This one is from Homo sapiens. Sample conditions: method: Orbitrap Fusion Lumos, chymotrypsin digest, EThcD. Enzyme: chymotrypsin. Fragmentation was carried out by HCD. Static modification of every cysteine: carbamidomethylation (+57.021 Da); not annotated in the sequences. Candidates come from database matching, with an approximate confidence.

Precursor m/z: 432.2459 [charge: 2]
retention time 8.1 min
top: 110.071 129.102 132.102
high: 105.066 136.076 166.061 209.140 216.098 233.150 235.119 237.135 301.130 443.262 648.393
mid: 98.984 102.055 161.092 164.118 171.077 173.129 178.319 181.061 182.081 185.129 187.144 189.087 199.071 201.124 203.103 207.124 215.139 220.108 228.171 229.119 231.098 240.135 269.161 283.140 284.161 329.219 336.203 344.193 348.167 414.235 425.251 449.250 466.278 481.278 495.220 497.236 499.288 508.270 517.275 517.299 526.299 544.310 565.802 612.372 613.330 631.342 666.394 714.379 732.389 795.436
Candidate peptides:
1. GASKVTSTI, probability 90%
Mods: none
Chemical formula: C36H66N10O14
Theoretical neutral mass: 862.4760 Da
Precursor mass error: +1.4 ppm
Explained intensity: 29%
Explained peaks:
132.102: y1
233.150: y2
648.393: y6
216.098: b3
344.193: b4
443.262: b5
544.310: b6
631.342: b7
732.389: b8
215.139: y2-H2O
425.251: b5-H2O
526.299: b6-H2O
613.330: b7-H2O
714.379: b8-H2O
329.219: int. KVT